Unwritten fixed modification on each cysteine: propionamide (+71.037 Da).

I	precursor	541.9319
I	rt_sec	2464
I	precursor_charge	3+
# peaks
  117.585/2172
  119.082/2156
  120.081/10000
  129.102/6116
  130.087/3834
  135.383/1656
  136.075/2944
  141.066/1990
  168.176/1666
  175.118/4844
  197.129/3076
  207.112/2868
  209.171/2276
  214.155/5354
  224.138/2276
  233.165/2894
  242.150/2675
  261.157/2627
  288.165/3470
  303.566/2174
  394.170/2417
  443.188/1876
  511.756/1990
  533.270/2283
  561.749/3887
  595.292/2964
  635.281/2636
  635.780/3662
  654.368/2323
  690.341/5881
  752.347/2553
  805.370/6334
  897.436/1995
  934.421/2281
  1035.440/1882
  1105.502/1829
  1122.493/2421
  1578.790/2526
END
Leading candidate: QLIFSTEDN[Deamidated]GKENK (prob. 95%)
Modifications: deamidation on N9; Elemental formula: C69H110N18O27; Monoisotopic mass: 1622.7788 Da; Mass error: -3.0 ppm; Explained intensity: 53%; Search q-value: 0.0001; Measured neutral mass: 1622.774 Da; Residues whose order the peaks leave open: Q1-L2, S5-T6, G10-E12, N13-K14
Peak annotations: 120.08 (imm F); 129.10 (y1-H2O); 130.09 (y1-NH3); 214.16 (a2); 224.14 (b2-H2O); 242.15 (b2); 261.16 (y2); 288.17 (y5++); 561.75 (y10++); 635.28 (y11++); 635.78 (y11++ M+1); 690.34 (y6); 805.37 (y7); 934.42 (y8); 1122.49 (y10)

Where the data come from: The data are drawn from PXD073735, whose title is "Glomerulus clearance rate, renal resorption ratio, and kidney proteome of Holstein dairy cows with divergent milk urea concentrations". The analysed material came from Bos taurus. Sample conditions: strain: German Holstein; material: kidney cortex and medulla; medium: total mixed ration, 15% crude protein. Digestion of the proteins employed trypsin. Acquired on Q Exactive HF.